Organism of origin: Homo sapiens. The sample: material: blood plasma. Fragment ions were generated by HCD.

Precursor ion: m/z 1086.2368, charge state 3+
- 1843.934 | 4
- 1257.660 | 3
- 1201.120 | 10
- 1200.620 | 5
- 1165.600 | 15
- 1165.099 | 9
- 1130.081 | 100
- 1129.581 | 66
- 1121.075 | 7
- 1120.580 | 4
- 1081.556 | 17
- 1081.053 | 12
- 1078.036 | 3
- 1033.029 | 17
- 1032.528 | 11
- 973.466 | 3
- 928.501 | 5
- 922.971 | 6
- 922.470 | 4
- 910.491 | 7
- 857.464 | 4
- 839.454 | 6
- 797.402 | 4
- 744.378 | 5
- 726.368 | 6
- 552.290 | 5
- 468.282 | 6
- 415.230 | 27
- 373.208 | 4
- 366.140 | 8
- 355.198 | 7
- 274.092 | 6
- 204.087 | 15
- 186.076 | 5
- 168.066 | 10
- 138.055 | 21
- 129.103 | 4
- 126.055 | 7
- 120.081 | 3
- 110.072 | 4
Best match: ATVTIEELAAPPPPVLMHHGESSQVLHPGNK
Est. probability: 90%
Alternatives: none close
Modified residues: none | Formula: C144H230N40O44S | Error: +5.4 ppm | Protein: Alpha-1B-glycoprotein (A1BG, P04217) | Position in protein: 197-227 | Taxon: Homo sapiens | Measured neutral mass: 3255.689 Da | Order not shown by the fragments: A1-T4, I5-E7, P13-L26, P28-K31
Fragment ions:
- 1843.934 | 4 "?"
- 1257.660 | 3 "?"
- 1201.120 | 10 "y23++ isotope"
- 1200.620 | 5 "y23++"
- 1165.600 | 15 "y22++ isotope"
- 1165.099 | 9 "y22++"
- 1130.081 | 100 "y21++ isotope"
- 1129.581 | 66 "y21++"
- 1121.075 | 7 "y21-NH3++"
- 1120.580 | 4 "y21-H2O++"
- 1081.556 | 17 "y20++ isotope"
- 1081.053 | 12 "y20++"
- 1078.036 | 3 "?"
- 1033.029 | 17 "y19++ isotope"
- 1032.528 | 11 "y19++"
- 973.466 | 3 "?"
- 928.501 | 5 "b9+"
- 922.971 | 6 "?"
- 922.470 | 4 "?"
- 910.491 | 7 "b9-H2O+"
- 857.464 | 4 "b8+"
- 839.454 | 6 "b8-H2O+"
- 797.402 | 4 "?"
- 744.378 | 5 "b7+"
- 726.368 | 6 "b7-H2O+"
- 552.290 | 5 "y5+"
- 468.282 | 6 "b5-H2O+"
- 415.230 | 27 "y4+"
- 373.208 | 4 "b4+"
- 366.140 | 8 "?"
- 355.198 | 7 "b4-H2O+"
- 274.092 | 6 "?"
- 204.087 | 15 "?"
- 186.076 | 5 "?"
- 168.066 | 10 "?"
- 138.055 | 21 "?"
- 129.103 | 4 "y1-H2O+"
- 126.055 | 7 "?"
- 120.081 | 3 "?"
- 110.072 | 4 "immonium H"